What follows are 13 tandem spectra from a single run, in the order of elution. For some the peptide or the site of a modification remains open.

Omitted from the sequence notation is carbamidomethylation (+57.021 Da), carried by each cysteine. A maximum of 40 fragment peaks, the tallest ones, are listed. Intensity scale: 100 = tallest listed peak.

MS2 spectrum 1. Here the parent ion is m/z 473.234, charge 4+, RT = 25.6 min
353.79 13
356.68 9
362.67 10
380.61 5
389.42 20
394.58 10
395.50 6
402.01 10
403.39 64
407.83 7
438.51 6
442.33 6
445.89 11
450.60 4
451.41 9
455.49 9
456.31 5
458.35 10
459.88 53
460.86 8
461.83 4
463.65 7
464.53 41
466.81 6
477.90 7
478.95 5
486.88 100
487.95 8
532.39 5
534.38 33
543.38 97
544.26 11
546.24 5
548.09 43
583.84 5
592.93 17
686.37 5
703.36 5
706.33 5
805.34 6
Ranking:
- ASHPGQQVLGTASADHSAR: strong, 90%
Modifications: none
Calculated monoisotopic mass: 1888.9140 Da
Backbone bonds with an ion: 4 of 18
Observed mass: 1888.907 Da
Peak assignments: 353.79 b7++, 362.67 y11+++, 403.39 b8++, 458.35 y9++, 459.88 b9++, 486.88 y10++, 543.38 y11++, 592.93 y12++, 706.33 b7, 805.34 b8

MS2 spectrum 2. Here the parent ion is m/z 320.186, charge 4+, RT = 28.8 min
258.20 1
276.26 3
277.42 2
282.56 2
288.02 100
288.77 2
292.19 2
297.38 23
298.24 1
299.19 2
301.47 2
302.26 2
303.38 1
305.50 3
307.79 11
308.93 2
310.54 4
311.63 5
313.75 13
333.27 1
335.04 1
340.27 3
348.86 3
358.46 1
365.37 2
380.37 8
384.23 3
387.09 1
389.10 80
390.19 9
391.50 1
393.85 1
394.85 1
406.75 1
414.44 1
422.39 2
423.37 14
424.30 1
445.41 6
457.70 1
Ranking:
- GHIEKNPLLEK: moderate, 75%
- something unlisted: very weak, 25%
Observed mass: 1276.715 Da
Peak assignments: 297.38 b8+++, 340.27 b6++, 389.10 y3, 390.19 y3 13C

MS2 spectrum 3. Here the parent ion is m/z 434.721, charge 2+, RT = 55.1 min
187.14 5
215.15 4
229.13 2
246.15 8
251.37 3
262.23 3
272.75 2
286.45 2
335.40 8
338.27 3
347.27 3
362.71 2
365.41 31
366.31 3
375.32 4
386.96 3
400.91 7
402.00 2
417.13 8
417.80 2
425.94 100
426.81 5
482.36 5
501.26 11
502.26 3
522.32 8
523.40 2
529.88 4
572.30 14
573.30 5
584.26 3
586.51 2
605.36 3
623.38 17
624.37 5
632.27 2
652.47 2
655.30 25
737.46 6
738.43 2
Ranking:
- MNTFLSR: very strong, 99%
Modifications: none
Calculated monoisotopic mass: 867.4273 Da
Backbone bonds with an ion: 5 of 6
Observed mass: 867.427 Da
Peak assignments: 229.13 b2-NH3, 246.15 b2, 262.23 y2, 347.27 b3, 375.32 y3, 425.94 parent-H2O++, 522.32 y4, 523.40 y4 13C, 605.36 y5-H2O, 623.38 y5, 624.37 y5 13C, 737.46 y6, 738.43 y6 13C

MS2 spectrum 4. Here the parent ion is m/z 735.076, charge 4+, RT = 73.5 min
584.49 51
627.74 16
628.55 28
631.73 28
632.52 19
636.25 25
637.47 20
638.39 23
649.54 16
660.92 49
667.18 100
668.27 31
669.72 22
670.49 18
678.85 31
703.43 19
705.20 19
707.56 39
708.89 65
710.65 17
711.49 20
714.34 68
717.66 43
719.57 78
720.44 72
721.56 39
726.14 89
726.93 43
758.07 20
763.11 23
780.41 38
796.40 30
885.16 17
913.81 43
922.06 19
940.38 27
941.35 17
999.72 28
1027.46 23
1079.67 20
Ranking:
- AKEEFQNKWDHPGQNTSCLDDFDR: strong, 90%
Modifications: only the fixed ones
Calculated monoisotopic mass: 2936.2784 Da
Backbone bonds with an ion: 8 of 23
Observed mass: 2936.275 Da
Peak assignments: 667.18 y5, 668.27 y5 13C, 707.56 b11++, 714.34 y12++, 763.11 y13++, 780.41 y6, 796.40 b20+++, 922.06 b23+++, 940.38 y7, 941.35 y7 13C, 999.72 b17++, 1027.46 y8, 1079.67 b18++

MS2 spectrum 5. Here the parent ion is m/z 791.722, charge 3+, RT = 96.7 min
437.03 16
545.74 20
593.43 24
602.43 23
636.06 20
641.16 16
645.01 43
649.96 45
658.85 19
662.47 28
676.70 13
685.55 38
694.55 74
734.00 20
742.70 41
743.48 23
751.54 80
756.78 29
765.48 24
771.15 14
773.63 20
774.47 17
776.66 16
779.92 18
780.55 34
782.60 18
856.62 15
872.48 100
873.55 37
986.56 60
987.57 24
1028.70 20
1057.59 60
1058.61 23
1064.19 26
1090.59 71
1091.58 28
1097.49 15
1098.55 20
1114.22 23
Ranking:
- SGPSDM(+15.99)HIFQSIANPLTNQATK: strong, 90%
Modifications: oxidation on M6
Calculated monoisotopic mass: 2372.1431 Da
Backbone bonds with an ion: 6 of 21
From protein: SH3 domain-containing protein (A0A8W8NMK0)
Observed mass: 2372.144 Da
Peak assignments: 437.03 y8++, 593.43 b11-H2O++, 602.43 b11++, 649.96 b12-H2O++, 658.85 b12++, 662.47 y6, 685.55 b13-H2O++, 694.55 b13++, 751.54 b14++, 856.62 b16++, 872.48 y8, 873.55 y8 13C, 986.56 y9, 987.57 y9 13C, 1057.59 y10, 1058.61 y10 13C, 1098.55 b10-H2O, 1114.22 b21++

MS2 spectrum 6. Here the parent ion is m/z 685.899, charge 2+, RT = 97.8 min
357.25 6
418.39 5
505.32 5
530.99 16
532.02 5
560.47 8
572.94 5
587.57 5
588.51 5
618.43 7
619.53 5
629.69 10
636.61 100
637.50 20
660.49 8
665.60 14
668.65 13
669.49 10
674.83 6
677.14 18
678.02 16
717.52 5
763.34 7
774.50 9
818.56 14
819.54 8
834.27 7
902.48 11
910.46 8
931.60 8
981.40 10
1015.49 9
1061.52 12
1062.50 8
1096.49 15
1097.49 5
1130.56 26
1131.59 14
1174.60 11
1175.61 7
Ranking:
- VPGGEITVLSLASK: very strong, 99%
Modifications: none
Calculated monoisotopic mass: 1369.7817 Da
Backbone bonds with an ion: 9 of 13
Observed mass: 1369.783 Da
Peak assignments: 418.39 y4, 505.32 y5, 530.99 y10++, 618.43 y6, 636.61 y13++, 677.14 parent-H2O++, 717.52 y7, 818.56 y8, 819.54 y8 13C, 931.60 y9, 1174.60 y12, 1175.61 y12 13C

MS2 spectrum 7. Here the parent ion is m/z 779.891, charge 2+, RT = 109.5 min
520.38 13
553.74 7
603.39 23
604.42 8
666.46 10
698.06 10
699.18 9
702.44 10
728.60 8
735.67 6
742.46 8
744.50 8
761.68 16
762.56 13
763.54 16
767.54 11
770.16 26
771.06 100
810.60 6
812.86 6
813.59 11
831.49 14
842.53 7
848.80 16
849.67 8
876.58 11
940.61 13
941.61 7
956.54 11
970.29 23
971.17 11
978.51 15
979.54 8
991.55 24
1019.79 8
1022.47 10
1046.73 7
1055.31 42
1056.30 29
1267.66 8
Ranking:
- (-17.03)-QLIDKFEVPDESR: strong, 90%
Modifications: cyclisation to pyroglutamate on the N-terminus
Calculated monoisotopic mass: 1557.7675 Da
Backbone bonds with an ion: 5 of 12
Observed mass: 1557.767 Da
Peak assignments: 553.74 y9++, 603.39 y5, 604.42 y5 13C, 702.44 y6, 728.60 b6, 771.06 parent-H2O++, 831.49 y7, 956.54 b8, 978.51 y8, 979.54 y8 13C

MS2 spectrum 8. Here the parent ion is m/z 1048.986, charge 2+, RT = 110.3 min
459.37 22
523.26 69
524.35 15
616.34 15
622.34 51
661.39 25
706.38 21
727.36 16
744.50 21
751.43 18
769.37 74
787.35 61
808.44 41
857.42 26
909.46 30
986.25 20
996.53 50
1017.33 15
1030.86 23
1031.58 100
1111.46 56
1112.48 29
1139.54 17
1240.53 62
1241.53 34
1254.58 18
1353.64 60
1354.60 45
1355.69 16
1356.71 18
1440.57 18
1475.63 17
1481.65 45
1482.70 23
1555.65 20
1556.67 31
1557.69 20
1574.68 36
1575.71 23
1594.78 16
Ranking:
- ANMDALQLEDSTWVTQM(+15.99)K: very strong, 99%
Modifications: oxidation on M17
Calculated monoisotopic mass: 2095.9554 Da
Backbone bonds with an ion: 10 of 17
Observed mass: 2095.957 Da
Peak assignments: 523.26 y4, 524.35 y4 13C, 616.34 b6, 622.34 y5, 727.36 b7-NH3, 744.50 b7, 808.44 y6, 857.42 b8, 909.46 y7, 996.53 y8, 1111.46 y9, 1112.48 y9 13C, 1240.53 y10, 1241.53 y10 13C, 1353.64 y11, 1354.60 y11 13C, 1475.63 b13, 1481.65 y12, 1482.70 y12 13C, 1556.67 b14-H2O, 1574.68 b14, 1575.71 b14 13C, 1594.78 y13

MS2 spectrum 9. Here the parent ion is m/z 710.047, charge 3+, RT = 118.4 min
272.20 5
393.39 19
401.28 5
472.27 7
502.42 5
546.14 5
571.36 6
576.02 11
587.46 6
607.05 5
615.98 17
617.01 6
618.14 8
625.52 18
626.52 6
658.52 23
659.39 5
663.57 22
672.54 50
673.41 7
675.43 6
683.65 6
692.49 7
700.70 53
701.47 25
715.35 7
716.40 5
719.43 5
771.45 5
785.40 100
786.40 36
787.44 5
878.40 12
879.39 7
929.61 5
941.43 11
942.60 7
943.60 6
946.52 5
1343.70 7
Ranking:
- LKSEICTLLEGVPESDLPK: strong, 90%
Modifications: only the fixed ones
Calculated monoisotopic mass: 2127.1133 Da
Backbone bonds with an ion: 4 of 18
Observed mass: 2127.119 Da
Peak assignments: 393.39 y7++, 472.27 y4, 571.36 b5, 663.57 b12-H2O++, 672.54 b12++, 785.40 y7, 786.40 y7 13C, 878.40 b16-NH3++, 941.43 y9, 942.60 y9 13C, 1343.70 b12

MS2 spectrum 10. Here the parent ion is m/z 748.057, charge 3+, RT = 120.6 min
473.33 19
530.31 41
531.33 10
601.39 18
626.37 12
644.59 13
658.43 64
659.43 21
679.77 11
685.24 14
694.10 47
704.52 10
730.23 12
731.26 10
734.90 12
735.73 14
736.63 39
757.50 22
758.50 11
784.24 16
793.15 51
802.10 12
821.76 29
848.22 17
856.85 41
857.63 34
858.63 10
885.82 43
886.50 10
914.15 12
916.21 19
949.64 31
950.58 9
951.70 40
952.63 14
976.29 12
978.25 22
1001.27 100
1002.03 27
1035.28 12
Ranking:
- QYPVIDHTFDAVVVGAGGAGLR: very strong, 99%
Modifications: none
Calculated monoisotopic mass: 2241.1542 Da
Backbone bonds with an ion: 10 of 21
Observed mass: 2241.149 Da
Peak assignments: 473.33 y5, 530.31 y6, 531.33 y6 13C, 601.39 y7 or b5, 644.59 b11++, 658.43 y8, 659.43 y8 13C, 694.10 b12++, 757.50 y9, 758.50 y9 13C, 793.15 b14++, 821.76 y17++ or b15++, 848.22 b16-H2O++, 856.85 b16++, 885.82 b17++, 914.15 b18++, 949.64 b19++, 976.29 y20++, 978.25 b20++

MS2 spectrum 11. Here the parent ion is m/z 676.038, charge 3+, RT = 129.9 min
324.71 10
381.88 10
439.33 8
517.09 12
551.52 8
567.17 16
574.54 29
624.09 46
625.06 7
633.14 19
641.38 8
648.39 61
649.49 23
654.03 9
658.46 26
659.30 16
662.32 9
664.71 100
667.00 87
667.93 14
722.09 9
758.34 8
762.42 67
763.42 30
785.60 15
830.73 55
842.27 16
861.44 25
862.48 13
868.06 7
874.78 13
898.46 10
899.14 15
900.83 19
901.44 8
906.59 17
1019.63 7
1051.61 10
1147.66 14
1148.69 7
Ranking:
- ETILKLPELQVNPFNDR: very strong, 99%
Modifications: none
Calculated monoisotopic mass: 2025.0895 Da
Backbone bonds with an ion: 8 of 16
From protein: EF-hand domain-containing protein (A0A8W8JLV7)
Observed mass: 2025.092 Da
Peak assignments: 324.71 y5++, 381.88 y6++, 439.33 b4-H2O, 551.52 y4, 574.54 b10-H2O++, 624.09 b11-H2O++, 633.14 b11++ or y16+++, 648.39 y5, 649.49 y5 13C, 664.71 y11++, 762.42 y6, 763.42 y6 13C, 785.60 y13++, 842.27 y14++, 861.44 y7, 862.48 y7 13C, 898.46 y15++, 906.59 b8-H2O, 1019.63 b9-H2O, 1147.66 b10-H2O

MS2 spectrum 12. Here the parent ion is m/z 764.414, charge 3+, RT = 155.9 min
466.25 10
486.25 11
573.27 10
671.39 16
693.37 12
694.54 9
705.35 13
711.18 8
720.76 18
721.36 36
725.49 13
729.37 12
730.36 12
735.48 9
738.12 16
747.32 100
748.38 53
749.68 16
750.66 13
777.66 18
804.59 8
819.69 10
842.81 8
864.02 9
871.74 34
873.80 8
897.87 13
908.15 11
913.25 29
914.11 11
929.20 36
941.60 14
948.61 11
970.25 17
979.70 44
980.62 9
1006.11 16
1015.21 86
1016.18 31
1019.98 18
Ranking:
- VYATDGMLPLDVLIVPFKGDK: strong, 90%
Modifications: none
Calculated monoisotopic mass: 2290.2283 Da
Backbone bonds with an ion: 8 of 20
Observed mass: 2290.220 Da
Peak assignments: 721.36 y13++, 738.12 b7, 777.66 y14++, 842.81 y15++, 871.74 y16++, 929.20 y17++, 948.61 b9, 979.70 y18++, 1015.21 y19++

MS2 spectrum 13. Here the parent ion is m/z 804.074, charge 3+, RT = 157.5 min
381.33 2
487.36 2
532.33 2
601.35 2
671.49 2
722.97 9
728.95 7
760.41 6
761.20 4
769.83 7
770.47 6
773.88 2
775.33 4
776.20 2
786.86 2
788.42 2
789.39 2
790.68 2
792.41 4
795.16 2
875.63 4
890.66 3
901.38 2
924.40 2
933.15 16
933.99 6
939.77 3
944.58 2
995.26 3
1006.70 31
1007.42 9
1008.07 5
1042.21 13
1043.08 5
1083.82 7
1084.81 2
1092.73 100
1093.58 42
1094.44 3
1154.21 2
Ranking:
- LITAFDTVEDFWALYNHVQK: strong, 90%
Modifications: none
Calculated monoisotopic mass: 2409.2005 Da
Backbone bonds with an ion: 6 of 19
Observed mass: 2409.200 Da
Peak assignments: 671.49 y16+++, 722.97 y18-H2O+++, 728.95 y18+++, 770.47 y6-H2O, 775.33 y12++, 875.63 y14++, 933.15 y15++, 1006.70 y16++, 1042.21 y17++, 1092.73 y18++

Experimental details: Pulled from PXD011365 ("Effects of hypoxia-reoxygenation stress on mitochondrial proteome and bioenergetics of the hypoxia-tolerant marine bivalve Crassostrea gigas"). The biological source of the sample is Magallana gigas. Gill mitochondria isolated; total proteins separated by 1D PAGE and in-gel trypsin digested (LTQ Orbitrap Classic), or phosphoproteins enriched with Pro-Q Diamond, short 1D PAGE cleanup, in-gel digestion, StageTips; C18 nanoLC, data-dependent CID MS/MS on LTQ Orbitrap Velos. Digestion protease: trypsin. The fragmentation method was CID. Expect fragment mass errors of up to 0.5 m/z.